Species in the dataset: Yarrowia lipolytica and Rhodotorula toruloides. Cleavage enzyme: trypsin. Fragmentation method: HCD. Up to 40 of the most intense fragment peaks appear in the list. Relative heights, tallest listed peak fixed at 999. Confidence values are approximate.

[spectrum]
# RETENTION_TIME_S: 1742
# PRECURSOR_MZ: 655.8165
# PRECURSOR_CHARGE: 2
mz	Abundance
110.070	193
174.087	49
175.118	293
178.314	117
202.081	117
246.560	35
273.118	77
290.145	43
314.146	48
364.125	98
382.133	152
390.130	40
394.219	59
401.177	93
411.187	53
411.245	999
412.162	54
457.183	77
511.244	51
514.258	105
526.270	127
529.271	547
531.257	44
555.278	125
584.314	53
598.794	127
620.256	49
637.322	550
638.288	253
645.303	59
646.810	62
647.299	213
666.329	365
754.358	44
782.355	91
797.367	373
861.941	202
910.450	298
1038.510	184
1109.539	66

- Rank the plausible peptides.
  NSAQLMHPQER (confidence 0.99)

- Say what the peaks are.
  y1 at 175.118, y4 at 529.271, y5 at 666.329, y6 at 797.367, y7 at 910.450, y8 at 1038.510, y9 at 1109.539, y9(2+) at 555.278, y10(2+) at 598.794, b2 at 202.081, b3 at 273.118, b4 at 401.177, b5 at 514.258, b6 at 645.303, b7 at 782.355, y8-17(2+) at 511.244, a2 at 174.087, a7 at 754.358, prec-18(2+) at 646.810, prec-17(2+) at 647.299, immonium H at 110.070

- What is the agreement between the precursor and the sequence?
  The m/z calculates to 655.8171, so the error is -1.0 ppm.

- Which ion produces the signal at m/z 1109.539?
  The identity of the m/z 1109.539 peak is y9: the last 9 residues (AQLMHPQER), charge 1+.